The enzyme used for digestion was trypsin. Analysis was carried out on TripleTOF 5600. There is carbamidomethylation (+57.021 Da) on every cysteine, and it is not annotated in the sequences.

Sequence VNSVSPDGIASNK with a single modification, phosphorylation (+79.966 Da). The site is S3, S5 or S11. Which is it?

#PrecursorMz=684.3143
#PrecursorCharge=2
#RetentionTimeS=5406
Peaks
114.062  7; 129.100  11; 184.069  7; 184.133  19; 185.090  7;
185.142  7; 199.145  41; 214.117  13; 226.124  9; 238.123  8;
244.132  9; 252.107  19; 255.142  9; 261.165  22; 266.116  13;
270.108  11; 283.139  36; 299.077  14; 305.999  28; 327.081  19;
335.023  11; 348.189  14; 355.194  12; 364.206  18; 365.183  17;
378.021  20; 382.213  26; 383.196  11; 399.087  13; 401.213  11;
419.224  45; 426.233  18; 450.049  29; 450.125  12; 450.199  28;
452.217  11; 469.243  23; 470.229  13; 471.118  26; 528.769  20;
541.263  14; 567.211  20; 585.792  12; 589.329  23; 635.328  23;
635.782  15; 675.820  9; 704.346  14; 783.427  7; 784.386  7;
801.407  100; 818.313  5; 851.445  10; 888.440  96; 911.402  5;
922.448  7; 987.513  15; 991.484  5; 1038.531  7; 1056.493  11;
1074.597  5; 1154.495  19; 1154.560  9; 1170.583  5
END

The modification is placed on S3, which gives VNS[Phospho]VSPDGIASNK. Ion(s) y9 at 888.440 and y10 at 987.513: match for S3, no match for S5. Ion evidence (y4 at 419.224, y8 at 801.407 and y9 at 888.440) fits S3, not S11.

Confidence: 0.99
Matched peaks:
348.189 y3
419.224 y4
589.329 y6
704.346 y7
801.407 y8
401.213 y8++
888.440 y9
987.513 y10
1154.495 y11
214.117 b2
567.211 b5
129.100 y1-H2O
244.132 y2-NH3
784.386 y8-NH3
528.769 y11-H3PO4++
1170.583 y12-H3PO4
585.792 y12-H3PO4++
283.139 b3-H3PO4
382.213 b4-H3PO4
469.243 b5-H3PO4
818.313 b8-H2O
922.448 b10-H3PO4
635.328 precursor-H3PO4++
185.090 int(SP)
270.108 int(PDG)
541.263 int(PDGIAS)